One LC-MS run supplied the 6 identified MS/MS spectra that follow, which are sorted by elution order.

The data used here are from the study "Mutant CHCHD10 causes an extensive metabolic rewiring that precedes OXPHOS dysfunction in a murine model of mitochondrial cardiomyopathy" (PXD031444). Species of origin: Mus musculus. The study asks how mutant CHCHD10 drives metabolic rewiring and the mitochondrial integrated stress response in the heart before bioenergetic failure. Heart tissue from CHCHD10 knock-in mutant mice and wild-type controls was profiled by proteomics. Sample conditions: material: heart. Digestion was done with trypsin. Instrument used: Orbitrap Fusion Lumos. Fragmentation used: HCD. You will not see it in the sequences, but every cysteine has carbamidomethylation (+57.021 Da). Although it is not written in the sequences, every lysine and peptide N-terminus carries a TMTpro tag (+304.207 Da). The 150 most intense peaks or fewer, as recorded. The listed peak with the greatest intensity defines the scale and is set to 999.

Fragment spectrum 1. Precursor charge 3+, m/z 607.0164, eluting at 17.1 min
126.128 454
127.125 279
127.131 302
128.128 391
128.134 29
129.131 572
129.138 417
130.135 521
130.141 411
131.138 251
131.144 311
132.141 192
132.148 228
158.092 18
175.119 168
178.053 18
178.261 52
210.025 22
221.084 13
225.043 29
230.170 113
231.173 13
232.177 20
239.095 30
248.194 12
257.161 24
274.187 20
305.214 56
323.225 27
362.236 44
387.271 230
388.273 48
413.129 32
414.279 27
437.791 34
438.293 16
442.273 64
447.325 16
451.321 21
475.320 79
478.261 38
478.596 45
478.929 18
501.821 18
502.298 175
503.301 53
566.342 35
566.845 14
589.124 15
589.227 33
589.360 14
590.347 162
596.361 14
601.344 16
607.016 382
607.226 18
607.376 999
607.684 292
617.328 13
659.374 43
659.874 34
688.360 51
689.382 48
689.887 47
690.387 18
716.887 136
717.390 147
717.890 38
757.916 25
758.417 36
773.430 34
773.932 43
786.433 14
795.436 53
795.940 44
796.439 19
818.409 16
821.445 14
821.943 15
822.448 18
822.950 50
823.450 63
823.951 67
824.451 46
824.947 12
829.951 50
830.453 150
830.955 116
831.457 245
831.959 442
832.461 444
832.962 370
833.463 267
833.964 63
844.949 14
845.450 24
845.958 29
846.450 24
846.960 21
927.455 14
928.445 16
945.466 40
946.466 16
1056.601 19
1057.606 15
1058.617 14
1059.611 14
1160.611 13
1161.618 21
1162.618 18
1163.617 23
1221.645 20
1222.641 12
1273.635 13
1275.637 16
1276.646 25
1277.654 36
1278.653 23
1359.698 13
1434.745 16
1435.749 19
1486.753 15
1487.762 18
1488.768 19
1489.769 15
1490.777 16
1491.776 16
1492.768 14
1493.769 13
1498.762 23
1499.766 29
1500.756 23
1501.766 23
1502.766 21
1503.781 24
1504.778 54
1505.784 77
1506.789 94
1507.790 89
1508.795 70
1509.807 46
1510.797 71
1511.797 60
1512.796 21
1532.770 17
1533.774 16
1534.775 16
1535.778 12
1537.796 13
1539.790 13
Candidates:
#1 HKQEADDIVR: 99%
Modified residues: only the fixed ones | Calculated mass: 1818.0245 Da | Mass error: +1.6 ppm | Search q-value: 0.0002 | Taxon: Mus musculus | Order not shown by the fragments: none
Matched peaks:
126.128,reporter ion
127.125,reporter ion
127.131,reporter ion
128.128,reporter ion
128.134,reporter ion
129.131,reporter ion
129.138,reporter ion
130.135,reporter ion
130.141,reporter ion
131.138,reporter ion
131.144,reporter ion
132.141,reporter ion
132.148,reporter ion
158.092,y1-NH3+
175.119,y1+
257.161,y2-NH3+
274.187,y2+
305.214,intact tag
387.271,y3+
388.273,y3+ 13C
414.279,a1+
437.791,b2++
438.293,b2++ 13C
442.273,b1+
501.821,b3++
502.298,y4+
503.301,y4+ 13C
566.342,b4++
566.845,b4++ 13C
601.344,precursor-NH3+++
607.016,precursor+++
617.328,y5+
659.374,b6++
659.874,b6++ 13C
688.360,y6+
689.382,y9++
689.887,y9++ 13C
690.387,y9++ 13C2
716.887,b7++
717.390,b7++ 13C
717.890,b7++ 13C2
773.430,b8++
773.932,b8++ 13C
927.455,y8-H2O+
928.445,y8-NH3+
945.466,y8+
946.466,y8+ 13C

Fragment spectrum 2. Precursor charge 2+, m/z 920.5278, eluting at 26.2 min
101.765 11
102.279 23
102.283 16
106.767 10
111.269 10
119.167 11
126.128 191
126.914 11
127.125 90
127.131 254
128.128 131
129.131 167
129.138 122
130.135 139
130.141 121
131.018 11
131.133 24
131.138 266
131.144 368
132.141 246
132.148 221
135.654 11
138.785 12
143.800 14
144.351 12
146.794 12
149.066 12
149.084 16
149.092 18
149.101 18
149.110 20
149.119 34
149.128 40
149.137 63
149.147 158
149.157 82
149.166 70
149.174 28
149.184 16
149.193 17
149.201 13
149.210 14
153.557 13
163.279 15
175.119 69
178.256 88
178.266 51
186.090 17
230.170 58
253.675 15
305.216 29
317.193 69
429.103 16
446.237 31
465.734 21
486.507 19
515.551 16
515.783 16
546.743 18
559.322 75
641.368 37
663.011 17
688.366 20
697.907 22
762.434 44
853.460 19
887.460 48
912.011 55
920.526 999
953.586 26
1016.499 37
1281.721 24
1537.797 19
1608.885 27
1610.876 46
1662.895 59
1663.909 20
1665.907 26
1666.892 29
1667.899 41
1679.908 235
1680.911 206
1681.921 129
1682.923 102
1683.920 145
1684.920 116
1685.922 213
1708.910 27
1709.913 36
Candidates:
#1 SKEQAELEAAR: 99%
Modified residues: only the fixed ones | Calculated mass: 1839.0347 Da | Mass error: +3.4 ppm | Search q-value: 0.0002 | Taxon: Mus musculus | Order not shown by the fragments: S1-K2, Q4-A5
Matched peaks:
126.128,reporter ion
127.125,reporter ion
127.131,reporter ion
128.128,reporter ion
129.131,reporter ion
129.138,reporter ion
130.135,reporter ion
130.141,reporter ion
131.133,reporter ion
131.138,reporter ion
131.144,reporter ion
132.141,reporter ion
132.148,reporter ion
175.119,y1+
305.216,intact tag
317.193,y3+
446.237,y4+
559.322,y5+
641.368,b6++
688.366,y6+
697.907,b7++
762.434,b8++
887.460,y8+
912.011,precursor-NH3++
920.526,precursor++
953.586,b3+
1016.499,y9+
1281.721,b6+
1665.907,b10+

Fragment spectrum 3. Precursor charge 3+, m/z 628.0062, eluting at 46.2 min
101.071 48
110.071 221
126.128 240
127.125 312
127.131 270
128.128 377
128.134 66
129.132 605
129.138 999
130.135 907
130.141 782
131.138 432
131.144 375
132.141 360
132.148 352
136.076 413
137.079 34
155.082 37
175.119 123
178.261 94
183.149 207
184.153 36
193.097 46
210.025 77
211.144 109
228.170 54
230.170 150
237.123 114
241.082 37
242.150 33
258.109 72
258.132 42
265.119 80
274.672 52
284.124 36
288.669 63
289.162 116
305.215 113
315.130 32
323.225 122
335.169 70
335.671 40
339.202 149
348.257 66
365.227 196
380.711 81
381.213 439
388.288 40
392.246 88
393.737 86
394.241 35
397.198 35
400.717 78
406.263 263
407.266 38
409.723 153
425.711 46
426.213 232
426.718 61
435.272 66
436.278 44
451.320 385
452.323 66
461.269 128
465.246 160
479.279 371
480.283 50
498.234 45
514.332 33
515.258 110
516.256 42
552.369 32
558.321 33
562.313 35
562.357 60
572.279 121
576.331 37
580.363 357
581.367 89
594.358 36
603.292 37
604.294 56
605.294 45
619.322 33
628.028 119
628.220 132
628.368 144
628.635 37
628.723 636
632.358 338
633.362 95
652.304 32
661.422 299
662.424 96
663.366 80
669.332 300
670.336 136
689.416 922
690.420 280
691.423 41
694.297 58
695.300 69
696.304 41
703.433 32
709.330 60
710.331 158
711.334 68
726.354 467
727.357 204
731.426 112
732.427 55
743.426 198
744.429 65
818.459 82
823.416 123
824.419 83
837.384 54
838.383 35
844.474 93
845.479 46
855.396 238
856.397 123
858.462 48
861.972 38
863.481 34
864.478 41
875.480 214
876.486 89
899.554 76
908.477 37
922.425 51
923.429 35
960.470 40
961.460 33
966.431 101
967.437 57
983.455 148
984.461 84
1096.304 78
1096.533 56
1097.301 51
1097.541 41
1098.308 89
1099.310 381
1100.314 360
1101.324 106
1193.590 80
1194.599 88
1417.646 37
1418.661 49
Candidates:
#1 SSPLPLQEGPGPEGGR: 99%
Modified residues: only the fixed ones | Calculated mass: 1880.9917 Da | Mass error: +2.7 ppm | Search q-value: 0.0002 | Taxon: Mus musculus | Order not shown by the fragments: P12-E13
Matched peaks:
101.071,imm Q
126.128,reporter ion
127.125,reporter ion
127.131,reporter ion
128.128,reporter ion
128.134,reporter ion
129.132,reporter ion
129.138,reporter ion
130.135,reporter ion
130.141,reporter ion
131.138,reporter ion
131.144,reporter ion
132.141,reporter ion
132.148,reporter ion
175.119,y1+
258.132,y5++
284.124,EGP internal
289.162,y3+
305.215,intact tag
315.130,QEG internal
335.169,y7++
335.671,y7++ 13C
339.202,PLQ internal
392.246,b1+
461.269,b2-H2O+
479.279,b2+
480.283,b2+ 13C
498.234,y5-NH3+
515.258,y5+
558.321,b3-H2O+
572.279,y6+
576.331,b3+
652.304,y7-NH3+
661.422,a4+
662.424,a4+ 13C
669.332,y7+
670.336,y7+ 13C
689.416,b4+
690.420,b4+ 13C
691.423,b4+ 13C2
709.330,y8-NH3+
726.354,y8+
727.357,y8+ 13C
837.384,y9-H2O+
838.383,y9-H2O+ 13C
855.396,y9+
856.397,y9+ 13C
899.554,b6+
966.431,y10-NH3+
967.437,y10-NH3+ 13C
983.455,y10+
984.461,y10+ 13C
1096.533,y11+
1097.541,y11+ 13C
1193.590,y12+
1194.599,y12+ 13C

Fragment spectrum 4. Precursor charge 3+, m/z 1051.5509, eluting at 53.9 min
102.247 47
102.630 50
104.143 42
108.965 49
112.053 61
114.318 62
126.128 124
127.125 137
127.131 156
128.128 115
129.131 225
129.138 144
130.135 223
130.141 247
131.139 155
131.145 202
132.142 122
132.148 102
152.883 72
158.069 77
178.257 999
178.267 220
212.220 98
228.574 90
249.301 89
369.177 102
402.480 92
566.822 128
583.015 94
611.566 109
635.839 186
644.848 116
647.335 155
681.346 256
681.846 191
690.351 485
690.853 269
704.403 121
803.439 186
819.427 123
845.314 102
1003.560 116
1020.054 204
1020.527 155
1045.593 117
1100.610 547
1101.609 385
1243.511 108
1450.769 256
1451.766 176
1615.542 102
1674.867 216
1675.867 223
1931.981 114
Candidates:
#1 RQDDLISCSVPSTTSTPTVTSAAGLQR: 90%
Modified residues: only the fixed ones | Calculated mass: 3151.6104 Da | Mass error: +6.5 ppm | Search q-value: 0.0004 | Taxon: Mus musculus | Order not shown by the fragments: R1-D3, C8-S9, P11-T14, S15-T16, T18-V19, T20-R27
Matched peaks:
126.128,reporter ion
127.125,reporter ion
127.131,reporter ion
128.128,reporter ion
129.131,reporter ion
129.138,reporter ion
130.135,reporter ion
130.141,reporter ion
131.139,reporter ion
131.145,reporter ion
132.142,reporter ion
132.148,reporter ion
566.822,b7++
635.839,y13-H2O++
644.848,y13++
681.346,b9-H2O++
681.846,b9-H2O++ 13C
690.351,b9++
690.853,b9++ 13C
704.403,b3+
803.439,y8+
819.427,b4+
1003.560,y10+
1045.593,b6+
1100.610,y11+
1101.609,y11+ 13C
1674.867,y17+
1675.867,y17+ 13C

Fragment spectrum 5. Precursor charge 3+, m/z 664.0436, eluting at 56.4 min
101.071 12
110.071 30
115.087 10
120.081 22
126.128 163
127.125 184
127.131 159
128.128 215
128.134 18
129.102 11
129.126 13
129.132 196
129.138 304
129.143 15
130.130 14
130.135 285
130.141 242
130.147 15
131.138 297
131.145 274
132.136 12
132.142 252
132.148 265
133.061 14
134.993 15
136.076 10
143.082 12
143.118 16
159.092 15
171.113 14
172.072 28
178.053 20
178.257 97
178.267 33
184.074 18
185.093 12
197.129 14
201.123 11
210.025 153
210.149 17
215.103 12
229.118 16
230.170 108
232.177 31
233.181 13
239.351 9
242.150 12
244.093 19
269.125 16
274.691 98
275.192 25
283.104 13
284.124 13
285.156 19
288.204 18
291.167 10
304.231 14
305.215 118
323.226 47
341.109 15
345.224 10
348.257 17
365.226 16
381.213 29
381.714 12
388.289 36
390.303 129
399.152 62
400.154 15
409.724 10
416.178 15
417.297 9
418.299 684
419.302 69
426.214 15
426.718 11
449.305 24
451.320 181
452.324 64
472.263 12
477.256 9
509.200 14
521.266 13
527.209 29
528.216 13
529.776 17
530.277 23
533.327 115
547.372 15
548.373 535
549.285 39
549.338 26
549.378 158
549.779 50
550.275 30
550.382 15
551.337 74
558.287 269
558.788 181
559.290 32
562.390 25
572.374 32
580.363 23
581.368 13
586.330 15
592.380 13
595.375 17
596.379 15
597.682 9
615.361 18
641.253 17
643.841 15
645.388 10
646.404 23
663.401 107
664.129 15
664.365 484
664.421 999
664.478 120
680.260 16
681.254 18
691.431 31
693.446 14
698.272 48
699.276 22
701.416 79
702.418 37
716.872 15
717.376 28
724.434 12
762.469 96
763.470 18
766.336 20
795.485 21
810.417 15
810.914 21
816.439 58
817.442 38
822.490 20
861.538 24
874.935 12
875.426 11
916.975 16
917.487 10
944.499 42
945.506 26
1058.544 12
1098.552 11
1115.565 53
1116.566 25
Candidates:
#1 LPGEDQNGLVDPK: 99%
Modified residues: only the fixed ones | Calculated mass: 1989.1028 Da | Mass error: +3.1 ppm | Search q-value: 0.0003 | Taxon: Mus musculus | Order not shown by the fragments: P2-G3, V10-D11
Matched peaks:
101.071,imm Q
126.128,reporter ion
127.125,reporter ion
127.131,reporter ion
128.128,reporter ion
128.134,reporter ion
129.126,reporter ion
129.132,reporter ion
129.138,reporter ion
129.143,reporter ion
130.130,reporter ion
130.135,reporter ion
130.141,reporter ion
130.147,reporter ion
131.138,reporter ion
131.145,reporter ion
132.136,reporter ion
132.142,reporter ion
132.148,reporter ion
143.118,GL-CO internal
171.113,GL internal
172.072,NG internal
215.103,VD internal
244.093,DQ internal
274.691,y2++
275.192,y2++ 13C
284.124,PGE internal
285.156,NGL internal
305.215,intact tag
390.303,a1+
399.152,PGED internal
400.154,PGED internal 13C
418.299,b1+
419.302,b1+ 13C
451.320,y1+
452.324,y1+ 13C
527.209,PGEDQ internal
528.216,PGEDQ internal 13C
548.373,y2+
549.378,y2+ 13C
550.382,y2+ 13C2
572.374,b3+
641.253,PGEDQN internal
645.388,y3-H2O+
701.416,b4+
702.418,b4+ 13C
762.469,y4+
763.470,y4+ 13C
816.439,b5+
817.442,b5+ 13C
944.499,b6+
945.506,b6+ 13C
1058.544,b7+
1115.565,b8+
1116.566,b8+ 13C

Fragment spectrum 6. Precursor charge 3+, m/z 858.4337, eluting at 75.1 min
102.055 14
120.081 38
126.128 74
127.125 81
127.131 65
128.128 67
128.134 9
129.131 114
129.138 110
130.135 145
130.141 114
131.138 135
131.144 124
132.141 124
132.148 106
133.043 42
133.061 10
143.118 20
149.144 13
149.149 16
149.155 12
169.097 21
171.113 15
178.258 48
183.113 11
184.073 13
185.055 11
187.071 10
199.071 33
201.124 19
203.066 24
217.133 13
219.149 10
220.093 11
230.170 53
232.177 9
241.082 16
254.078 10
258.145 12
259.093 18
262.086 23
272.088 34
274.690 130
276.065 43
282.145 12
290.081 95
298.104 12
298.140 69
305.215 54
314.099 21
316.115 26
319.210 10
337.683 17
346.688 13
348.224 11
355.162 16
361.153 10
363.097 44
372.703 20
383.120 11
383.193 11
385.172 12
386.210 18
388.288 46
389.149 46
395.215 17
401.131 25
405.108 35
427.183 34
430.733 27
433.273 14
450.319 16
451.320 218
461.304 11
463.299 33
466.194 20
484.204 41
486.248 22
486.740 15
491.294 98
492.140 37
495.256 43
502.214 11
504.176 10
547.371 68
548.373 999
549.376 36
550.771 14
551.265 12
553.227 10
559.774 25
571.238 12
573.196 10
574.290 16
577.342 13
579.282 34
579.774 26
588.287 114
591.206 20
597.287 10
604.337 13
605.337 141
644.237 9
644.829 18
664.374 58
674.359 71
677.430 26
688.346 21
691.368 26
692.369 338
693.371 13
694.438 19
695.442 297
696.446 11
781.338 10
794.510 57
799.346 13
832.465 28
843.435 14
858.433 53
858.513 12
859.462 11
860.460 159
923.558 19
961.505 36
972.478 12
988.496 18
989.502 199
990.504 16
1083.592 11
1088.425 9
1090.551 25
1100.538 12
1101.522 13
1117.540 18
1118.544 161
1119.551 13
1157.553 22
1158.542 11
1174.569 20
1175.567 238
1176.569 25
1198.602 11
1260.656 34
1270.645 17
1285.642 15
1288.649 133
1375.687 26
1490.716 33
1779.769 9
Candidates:
#1 WNSPAEEGLSDCEVFPK: 99%
Modified residues: only the fixed ones | Calculated mass: 2572.2765 Da | Mass error: +1.1 ppm | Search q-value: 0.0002 | Taxon: Mus musculus | Order not shown by the fragments: P4-A5
Matched peaks:
102.055,imm E
120.081,imm F
126.128,reporter ion
127.125,reporter ion
127.131,reporter ion
128.128,reporter ion
128.134,reporter ion
129.131,reporter ion
129.138,reporter ion
130.135,reporter ion
130.141,reporter ion
131.138,reporter ion
131.144,reporter ion
132.141,reporter ion
132.148,reporter ion
133.043,imm C(cam)
143.118,GL-CO internal
169.097,PA internal
171.113,GL internal
183.113,LS-H2O internal
185.055,SD-H2O internal
187.071,EG internal
201.124,LS internal
203.066,SD internal
241.082,EE-H2O internal
258.145,GLS internal
259.093,EE internal
262.086,CE-CO internal
274.690,y2++
276.065,DC internal
290.081,CE internal
298.104,EEG-H2O internal
298.140,PAE internal
305.215,intact tag
316.115,EEG internal
348.224,y3++
363.097,SDC internal
385.172,SPAE internal
389.149,CEV internal
405.108,DCE internal
427.183,PAEE internal
451.320,y1+
463.299,a1+
484.204,PAEEG internal
491.294,b1+
492.140,SDCE internal
504.176,DCEV internal
548.373,y2+
549.376,y2+ 13C
577.342,a2+
597.287,PAEEGL internal
605.337,b2+
664.374,a3+
674.359,b3-H2O+
677.430,y3-H2O+
692.369,b3+
693.371,b3+ 13C
695.442,y3+
696.446,y3+ 13C
794.510,y4+
832.465,a5+
843.435,b5-NH3+
858.433,precursor+++
860.460,b5+
923.558,y5+
961.505,a6+
972.478,b6-NH3+
989.502,b6+
990.504,b6+ 13C
1083.592,y6+
1090.551,a7+
1100.538,b7-H2O+
1101.522,b7-NH3+
1118.544,b7+
1119.551,b7+ 13C
1157.553,b8-H2O+
1158.542,b8-NH3+
1175.567,b8+
1176.569,b8+ 13C
1198.602,y7+
1260.656,a9+
1270.645,b9-H2O+
1285.642,y8+
1288.649,b9+
1375.687,b10+
1490.716,b11+
1779.769,b13+